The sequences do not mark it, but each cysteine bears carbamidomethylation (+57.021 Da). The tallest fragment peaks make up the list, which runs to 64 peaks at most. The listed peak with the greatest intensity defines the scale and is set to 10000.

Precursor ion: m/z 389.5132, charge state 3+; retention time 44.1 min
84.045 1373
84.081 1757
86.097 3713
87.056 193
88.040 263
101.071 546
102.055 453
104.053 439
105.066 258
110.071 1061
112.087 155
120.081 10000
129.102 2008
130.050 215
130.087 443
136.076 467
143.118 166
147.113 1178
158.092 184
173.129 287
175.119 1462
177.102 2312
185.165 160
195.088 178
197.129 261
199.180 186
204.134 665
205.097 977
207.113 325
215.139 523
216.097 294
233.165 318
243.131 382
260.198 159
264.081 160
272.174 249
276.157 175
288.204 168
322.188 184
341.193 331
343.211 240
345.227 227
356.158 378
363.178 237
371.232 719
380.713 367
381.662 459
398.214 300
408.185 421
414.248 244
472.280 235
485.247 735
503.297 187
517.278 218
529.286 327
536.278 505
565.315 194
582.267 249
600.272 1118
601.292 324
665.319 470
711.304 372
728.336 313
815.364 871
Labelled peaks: 84.05 -> imm(Q-17); 84.08 -> imm(K-17); 88.04 -> imm(D); 101.07 -> imm(Q); 110.07 -> imm(H); 120.08 -> imm(F); 129.10 -> y1-18; 130.09 -> y1-17; 147.11 -> y1; 177.10 -> a2; 195.09 -> GH internal; 204.13 -> y2; 205.10 -> b2; 216.10 -> SQ internal; 341.19 -> y3; 356.16 -> y7-17^2; 398.21 -> y4; 408.19 -> y8^2; 485.25 -> y5; 582.27 -> y6-18; 600.27 -> y6; 711.30 -> y7-17; 728.34 -> y7; 815.36 -> y8
Sequence: FGFSQDSGHGK
Estimated confidence: 0.99
Modifications: none
Formula: C51H71N15O17
Monoisotopic mass: 1165.5152 Da
Matched intensity: 63%
Backbone bonds with an ion: 9 of 10
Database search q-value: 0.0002
Protein: Leucine zipper putative tumor suppressor 1 (LZTS1, Q9Y250)
Order taken from the database: F1-G2

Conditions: In terms of species, the sample is from Homo sapiens. Whole cell lysates pulled down with anti-Flag affinity gel; eluates run on SDS-PAGE, Coomassie-stained, all bands excised and in-gel digested; LC-MS/MS on Q Exactive HF; proteins searched against human UniProt at 1% FDR. Digestion of the proteins employed trypsin. Peptides were fragmented with HCD and the spectra were recorded on Q Exactive HF.